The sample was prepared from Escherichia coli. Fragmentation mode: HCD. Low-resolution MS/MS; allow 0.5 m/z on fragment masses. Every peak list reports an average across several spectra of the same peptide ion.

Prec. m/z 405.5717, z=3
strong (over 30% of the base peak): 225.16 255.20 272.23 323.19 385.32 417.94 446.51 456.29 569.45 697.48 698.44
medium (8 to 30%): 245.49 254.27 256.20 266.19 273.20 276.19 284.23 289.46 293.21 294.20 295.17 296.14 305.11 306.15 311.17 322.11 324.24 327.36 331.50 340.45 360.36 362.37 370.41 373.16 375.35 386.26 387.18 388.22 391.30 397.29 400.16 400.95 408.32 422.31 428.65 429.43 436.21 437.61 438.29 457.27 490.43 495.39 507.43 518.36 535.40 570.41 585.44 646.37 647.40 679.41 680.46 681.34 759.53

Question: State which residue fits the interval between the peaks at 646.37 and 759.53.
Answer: Measured gap 113.16 versus residue mass 113.08: a match to leucine or isoleucine (L/I).

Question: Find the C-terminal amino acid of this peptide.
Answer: R (arginine).

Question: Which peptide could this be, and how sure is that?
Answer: E(-18.01)LVGHQLALPR
Conf.: confident, 99%

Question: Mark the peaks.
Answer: 225.16 -> b2 | 255.20 -> y2-NH3 | 272.23 -> y2 | 385.32 -> y3 | 386.26 -> y3 M+1 | 417.94 -> y7 2+ | 438.29 -> y4-H2O | 446.51 -> y8 2+ | 456.29 -> y4 | 457.27 -> y4 M+1 | 518.36 -> b5 | 569.45 -> y5 | 570.41 -> y5 M+1 | 646.37 -> b6 | 647.40 -> b6 M+1 | 697.48 -> y6 | 698.44 -> y6 M+1 | 759.53 -> b7